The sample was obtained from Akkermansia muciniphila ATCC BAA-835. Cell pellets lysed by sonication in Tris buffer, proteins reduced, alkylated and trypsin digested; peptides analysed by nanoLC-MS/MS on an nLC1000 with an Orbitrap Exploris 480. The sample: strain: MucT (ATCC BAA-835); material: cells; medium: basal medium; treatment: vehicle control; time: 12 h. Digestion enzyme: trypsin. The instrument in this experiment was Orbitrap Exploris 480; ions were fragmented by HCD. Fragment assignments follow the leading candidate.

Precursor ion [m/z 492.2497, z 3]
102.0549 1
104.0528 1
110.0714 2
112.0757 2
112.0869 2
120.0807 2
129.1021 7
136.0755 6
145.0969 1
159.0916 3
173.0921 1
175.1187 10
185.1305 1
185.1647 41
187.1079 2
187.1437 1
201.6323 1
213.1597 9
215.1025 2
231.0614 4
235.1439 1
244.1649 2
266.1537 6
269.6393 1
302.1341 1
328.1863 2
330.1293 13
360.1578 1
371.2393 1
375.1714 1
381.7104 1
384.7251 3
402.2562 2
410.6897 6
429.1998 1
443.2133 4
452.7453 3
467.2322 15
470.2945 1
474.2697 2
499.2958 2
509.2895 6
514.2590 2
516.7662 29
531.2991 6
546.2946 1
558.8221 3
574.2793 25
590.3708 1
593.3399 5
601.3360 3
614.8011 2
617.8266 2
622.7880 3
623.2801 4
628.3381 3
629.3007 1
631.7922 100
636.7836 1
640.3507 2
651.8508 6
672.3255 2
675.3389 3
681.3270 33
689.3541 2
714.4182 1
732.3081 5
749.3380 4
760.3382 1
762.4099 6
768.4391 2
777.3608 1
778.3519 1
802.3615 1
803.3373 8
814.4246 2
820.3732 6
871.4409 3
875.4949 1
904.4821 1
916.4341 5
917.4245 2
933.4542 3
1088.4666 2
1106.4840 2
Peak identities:
175.1187: y1 +R
402.2562: y3 +AR
201.6323: y3²⁺
531.2991: y4 +E
266.1537: y4²⁺
749.3380: y6 +CD
375.1714: y6²⁺
820.3732: y7 +A
410.6897: y7²⁺
933.4542: y8 +L
467.2322: y8²⁺
516.7662: y9²⁺ +V
574.2793: y10²⁺ +D
631.7922: y11²⁺ +D
681.3270: y12²⁺ +V
213.1597: b2 +LV
328.1863: b3 +D
443.2133: b4 +D
629.3007: y5-NH3
732.3081: y6-NH3
802.3615: y7-H2O
916.4341: y8-NH3
622.7880: y11-H2O²⁺
623.2801: y11-NH3²⁺
672.3255: y12-H2O²⁺
185.1647: a2
187.1079: int(VD-CO)
215.1025: int(VD)
231.0614: int(DD)
330.1293: int(VDD)
429.1998: int(VDDV)
102.0549: imm. E
112.0869: imm. R-NH3
Proposed peptide: LVDDVLACDEARR
Estimated confidence: confident
Calculated monoisotopic mass: 1473.7246 Da; Precursor error: +1.8 ppm; Organism: Akkermansia muciniphila; Order not shown by the fragments: C8-D9, A11-R12